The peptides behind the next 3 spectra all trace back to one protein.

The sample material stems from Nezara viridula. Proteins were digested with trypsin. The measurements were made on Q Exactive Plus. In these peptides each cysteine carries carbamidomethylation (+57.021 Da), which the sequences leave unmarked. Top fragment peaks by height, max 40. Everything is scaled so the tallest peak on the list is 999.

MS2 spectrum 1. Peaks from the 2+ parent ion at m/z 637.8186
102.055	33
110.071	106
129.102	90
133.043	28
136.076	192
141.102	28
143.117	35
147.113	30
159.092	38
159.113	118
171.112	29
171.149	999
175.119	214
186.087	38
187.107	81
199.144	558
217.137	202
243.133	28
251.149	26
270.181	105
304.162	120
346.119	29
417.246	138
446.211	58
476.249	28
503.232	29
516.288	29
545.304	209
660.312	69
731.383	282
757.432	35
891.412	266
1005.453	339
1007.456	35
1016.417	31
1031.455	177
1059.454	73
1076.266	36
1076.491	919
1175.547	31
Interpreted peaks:
m/z 175.119: y1
m/z 304.162: y2
m/z 417.246: y3
m/z 545.304: y4
m/z 731.383: y5
m/z 891.412: y6
m/z 446.211: y6(2+)
m/z 1005.453: y7
m/z 503.232: y7(2+)
m/z 1076.491: y8
m/z 199.144: b2
m/z 270.181: b3
m/z 171.149: a2
m/z 143.117: VA-CO internal
m/z 171.112: VA internal
m/z 186.087: AN internal
m/z 243.133: LE internal
m/z 346.119: ANC internal
m/z 102.055: E immonium
m/z 133.043: C(cam) immonium
m/z 159.092: W immonium
First choice: VVANCWQLER
How sure: 0.99

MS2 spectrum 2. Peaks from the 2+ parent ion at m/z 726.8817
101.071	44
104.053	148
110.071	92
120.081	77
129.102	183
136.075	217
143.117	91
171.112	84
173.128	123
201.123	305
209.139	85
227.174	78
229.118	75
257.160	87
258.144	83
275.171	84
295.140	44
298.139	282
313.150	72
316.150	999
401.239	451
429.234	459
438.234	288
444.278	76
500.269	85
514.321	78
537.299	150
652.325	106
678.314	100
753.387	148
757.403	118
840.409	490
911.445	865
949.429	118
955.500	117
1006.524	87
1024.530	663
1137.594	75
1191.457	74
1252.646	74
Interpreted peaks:
m/z 275.171: y2
m/z 438.234: y3
m/z 537.299: y4
m/z 652.325: y5
m/z 840.409: y7
m/z 911.445: y8
m/z 1024.530: y9
m/z 1252.646: y11
m/z 201.123: b2
m/z 316.150: b3
m/z 429.234: b4
m/z 129.102: y1-H2O
m/z 257.160: y2-H2O
m/z 258.144: y2-NH3
m/z 1006.524: y9-H2O
m/z 298.139: b3-H2O
m/z 173.128: a2
m/z 401.239: a4
m/z 227.174: II internal
m/z 229.118: DI internal
m/z 101.071: Q immonium
m/z 136.075: Y immonium
First choice: LSDIIASTDVYQK
How sure: 0.99

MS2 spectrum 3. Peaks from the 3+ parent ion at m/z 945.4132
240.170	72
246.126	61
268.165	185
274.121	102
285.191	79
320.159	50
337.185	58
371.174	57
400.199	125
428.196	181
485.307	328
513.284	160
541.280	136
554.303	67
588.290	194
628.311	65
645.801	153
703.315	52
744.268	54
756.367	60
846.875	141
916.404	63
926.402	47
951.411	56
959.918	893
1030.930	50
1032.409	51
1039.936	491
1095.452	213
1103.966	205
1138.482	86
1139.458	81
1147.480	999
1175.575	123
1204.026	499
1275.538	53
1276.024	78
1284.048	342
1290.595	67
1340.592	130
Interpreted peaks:
m/z 554.303: y5
m/z 1175.575: y10
m/z 588.290: y10(2+)
m/z 1290.595: y11
m/z 645.801: y11(2+)
m/z 703.315: y12(2+)
m/z 846.875: y15(2+)
m/z 959.918: y17(2+)
m/z 1039.936: y18(2+)
m/z 1103.966: y19(2+)
m/z 1147.480: y20(2+)
m/z 1204.026: y21(2+)
m/z 1284.048: y22(2+)
m/z 1340.592: y23(2+)
m/z 926.402: y24(3+)
m/z 268.165: b3
m/z 428.196: b4
m/z 541.280: b5
m/z 628.311: b6
m/z 756.367: b7
m/z 916.404: b8
m/z 951.411: y17-NH3(2+)
m/z 1030.930: y18-H2O(2+)
m/z 1095.452: y19-NH3(2+)
m/z 1138.482: y20-H2O(2+)
m/z 1275.538: y22-NH3(2+)
m/z 240.170: a3
m/z 400.199: a4
m/z 513.284: a5
m/z 246.126: LC-CO internal
m/z 274.121: LC internal
m/z 371.174: PLC internal
First choice: GPLCLSQCPEGTEDDFGTCRPGPQR
How sure: 0.99

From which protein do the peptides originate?
Neuropeptide (NEZAVI_LOCUS7537, A0A9P0H9F0).

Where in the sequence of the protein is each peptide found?
LSDIIASTDVYQK (115-127), VVANCWQLER (162-171), GPLCLSQCPEGTEDDFGTCRPGPQR (325-349).

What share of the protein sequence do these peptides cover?
12% (48 of 414 residues).